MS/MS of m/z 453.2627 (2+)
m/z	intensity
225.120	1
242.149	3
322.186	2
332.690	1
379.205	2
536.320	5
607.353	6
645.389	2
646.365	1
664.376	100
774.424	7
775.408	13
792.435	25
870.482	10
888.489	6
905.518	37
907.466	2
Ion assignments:
y2 +FR: 322.186
y3 +K(+86.04): 536.320
y4 +A: 607.353
y5 +G: 664.376
y5++: 332.690
y6 +Q: 792.435
b2 +LQ: 242.149
y6-NH3: 775.408
b2-NH3: 225.120
parent: 905.518
ID: LQGAK(+86.04)FR (0.90)
Modified residues: hydroxyisobutyrylation on K5
Molecular formula: C41H68N12O11
Monoisotopic mass: 904.5131 Da
Precursor error: -2.4 ppm
Cleavages seen: 5 of 6
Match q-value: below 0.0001
Taxon: Mus musculus
Stretches of unproven order: F6-R7

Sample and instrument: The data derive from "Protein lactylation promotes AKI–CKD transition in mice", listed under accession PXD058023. The origin of the sample is Mus musculus. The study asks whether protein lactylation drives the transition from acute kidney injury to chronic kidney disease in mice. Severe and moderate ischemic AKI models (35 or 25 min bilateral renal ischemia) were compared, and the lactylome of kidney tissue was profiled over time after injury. Recorded for this sample: material: kidney. The digestion used trypsin. Spectra from timsTOF Pro. Processing: isotope clusters collapsed and converted to charge 1; other peaks left as measured.